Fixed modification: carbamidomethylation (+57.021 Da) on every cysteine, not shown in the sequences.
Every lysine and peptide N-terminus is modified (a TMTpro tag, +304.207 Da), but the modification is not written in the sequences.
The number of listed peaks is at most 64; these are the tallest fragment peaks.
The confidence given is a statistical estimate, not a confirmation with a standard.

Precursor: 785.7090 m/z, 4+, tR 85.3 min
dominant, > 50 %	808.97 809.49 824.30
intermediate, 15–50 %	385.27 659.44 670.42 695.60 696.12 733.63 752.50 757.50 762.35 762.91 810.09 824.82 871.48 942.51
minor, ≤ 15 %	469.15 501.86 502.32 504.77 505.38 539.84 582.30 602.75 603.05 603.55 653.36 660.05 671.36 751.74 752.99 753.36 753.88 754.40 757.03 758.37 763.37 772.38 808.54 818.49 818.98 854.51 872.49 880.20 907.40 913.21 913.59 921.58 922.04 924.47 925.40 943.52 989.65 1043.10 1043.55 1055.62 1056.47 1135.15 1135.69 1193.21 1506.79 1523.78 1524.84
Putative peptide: AVTKPVLWLPQNEIANSPSTPLR (0.99)
Modified residues: only the fixed ones; Chemical formula: C131[13C]14H237N33[15N]4O39; Error: +0.6 ppm; Cleavages seen: 12 of 22; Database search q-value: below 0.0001; Taxon: Streptomyces formicae
Ion assignments:
385.27 → y3
504.77 → b4(2+)
603.05 → b6(2+)
653.36 → y6-NH3
659.44 → b7(2+)
670.42 → y6
671.36 → y6 13C
752.50 → b8(2+)
753.88 → y14-NH3(2+) or y14-H2O(2+)
757.50 → y7
758.37 → y7 13C
762.35 → y14(2+)
808.97 → b9(2+)
818.98 → y15(2+)
854.51 → y8-NH3
871.48 → y8
872.49 → y8 13C
921.58 → b11(2+)
924.47 → y9-H2O
925.40 → y9-H2O 13C
942.51 → y9
943.52 → y9 13C
1043.55 → b13(2+)
1055.62 → y10
1056.47 → y10 13C
1135.15 → b15(2+)
1506.79 → y14-NH3
1523.78 → y14
1524.84 → y14 13C

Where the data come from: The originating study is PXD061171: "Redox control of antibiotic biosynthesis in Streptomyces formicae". The biological material was derived from Streptomyces formicae. Conditions of this sample: material: whole-cell biomass; medium: SFM agar; time: 5 days growth. Proteolytic enzyme: trypsin. The measurements used Orbitrap Eclipse as the mass spectrometer and CID for fragmentation. Fragment m/z values are accurate only to about 0.5.